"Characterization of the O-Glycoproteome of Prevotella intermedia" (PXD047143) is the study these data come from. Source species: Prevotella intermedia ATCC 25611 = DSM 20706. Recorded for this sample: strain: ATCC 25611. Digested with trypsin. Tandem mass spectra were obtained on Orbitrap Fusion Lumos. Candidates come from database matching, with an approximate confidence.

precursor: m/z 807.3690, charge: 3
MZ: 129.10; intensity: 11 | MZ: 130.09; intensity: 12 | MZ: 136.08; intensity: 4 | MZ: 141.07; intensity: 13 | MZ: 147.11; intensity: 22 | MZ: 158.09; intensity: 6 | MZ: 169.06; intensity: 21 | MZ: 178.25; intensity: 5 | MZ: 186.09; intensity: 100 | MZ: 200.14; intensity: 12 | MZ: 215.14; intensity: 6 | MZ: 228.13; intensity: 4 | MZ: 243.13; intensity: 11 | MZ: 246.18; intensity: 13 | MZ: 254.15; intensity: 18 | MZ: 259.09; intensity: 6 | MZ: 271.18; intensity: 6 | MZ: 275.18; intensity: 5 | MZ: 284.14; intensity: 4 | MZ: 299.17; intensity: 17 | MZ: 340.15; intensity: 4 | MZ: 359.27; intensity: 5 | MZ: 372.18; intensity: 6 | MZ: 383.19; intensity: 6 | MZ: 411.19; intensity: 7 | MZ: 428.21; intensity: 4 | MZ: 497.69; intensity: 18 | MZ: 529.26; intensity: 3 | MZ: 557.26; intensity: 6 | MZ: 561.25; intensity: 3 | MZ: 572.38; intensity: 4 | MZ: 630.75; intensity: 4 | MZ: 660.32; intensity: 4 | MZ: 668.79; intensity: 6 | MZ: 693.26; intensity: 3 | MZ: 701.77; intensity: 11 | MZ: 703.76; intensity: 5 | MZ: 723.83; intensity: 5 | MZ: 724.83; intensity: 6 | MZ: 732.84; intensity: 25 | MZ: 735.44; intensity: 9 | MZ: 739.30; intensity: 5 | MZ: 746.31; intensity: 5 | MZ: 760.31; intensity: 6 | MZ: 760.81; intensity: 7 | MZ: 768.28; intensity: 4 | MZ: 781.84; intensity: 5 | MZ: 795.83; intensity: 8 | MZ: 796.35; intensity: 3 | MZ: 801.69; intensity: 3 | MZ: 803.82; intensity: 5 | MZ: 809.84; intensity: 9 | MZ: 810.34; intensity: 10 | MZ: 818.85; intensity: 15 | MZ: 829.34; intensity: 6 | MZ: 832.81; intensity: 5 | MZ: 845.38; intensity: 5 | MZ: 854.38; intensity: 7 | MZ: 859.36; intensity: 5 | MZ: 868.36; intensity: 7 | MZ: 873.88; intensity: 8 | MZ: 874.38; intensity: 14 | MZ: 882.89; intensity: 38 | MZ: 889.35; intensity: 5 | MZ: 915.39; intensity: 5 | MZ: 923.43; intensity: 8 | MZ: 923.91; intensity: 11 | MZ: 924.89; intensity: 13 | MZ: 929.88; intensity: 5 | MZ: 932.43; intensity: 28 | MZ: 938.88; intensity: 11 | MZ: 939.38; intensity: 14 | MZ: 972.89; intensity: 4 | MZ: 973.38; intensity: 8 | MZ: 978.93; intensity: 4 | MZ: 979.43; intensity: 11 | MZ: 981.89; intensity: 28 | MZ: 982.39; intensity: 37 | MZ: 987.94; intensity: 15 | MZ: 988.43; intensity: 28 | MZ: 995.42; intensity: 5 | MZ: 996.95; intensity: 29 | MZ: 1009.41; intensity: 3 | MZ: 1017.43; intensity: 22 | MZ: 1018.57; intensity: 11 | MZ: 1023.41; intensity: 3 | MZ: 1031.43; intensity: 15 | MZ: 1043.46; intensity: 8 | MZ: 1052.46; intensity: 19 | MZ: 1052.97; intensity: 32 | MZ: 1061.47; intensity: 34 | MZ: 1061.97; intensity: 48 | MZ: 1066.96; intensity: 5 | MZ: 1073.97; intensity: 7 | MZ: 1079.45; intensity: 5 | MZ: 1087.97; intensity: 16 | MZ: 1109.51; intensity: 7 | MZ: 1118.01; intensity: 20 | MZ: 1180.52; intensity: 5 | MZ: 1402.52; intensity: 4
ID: ANIEEVGAGDMYNPWYNVLVK with a calcium ion in place of two protons (+37.947 Da); the site is not settled [highly likely]
Peak assignments: y1-H2O = 129.10, y1-NH3 = 130.09, Y immonium = 136.08, y1 = 147.11, a2 = 158.09, b2-NH3 = 169.06, b2 = 186.09, int NI-CO = 200.14, int IE-CO = 215.14, int NI = 228.13, int IE = 243.13, y2 = 246.18, int EE = 259.09, a3 = 271.18, int PW = 284.14, b3 = 299.17, y3 = 359.27, int IEE = 372.18, b4-NH3 = 411.19, b4 = 428.21, a5 = 529.26, b5 = 557.26, int YNPW = 561.25, y5 = 572.38, int PWYNV = 660.32, y6 = 735.44, y12-NH3++ = 781.84, precursor-NH3+++ = 801.69, y13-NH3++ = 810.34, y14-H2O++ = 845.38, y14++ = 854.38, y15-H2O++ = 873.88, y15-NH3++ = 874.38, y15++ = 882.89, y16-H2O++ = 923.43, y16-NH3++ = 923.91, y16++ = 932.43, y17-H2O++ = 987.94, y17-NH3++ = 988.43, y17++ = 996.95, y8 = 1018.57, y18-H2O++ = 1052.46, y18-H2O++ isotope = 1052.97, y18++ = 1061.47, y18++ isotope = 1061.97, y19++ = 1118.01, b13 = 1402.52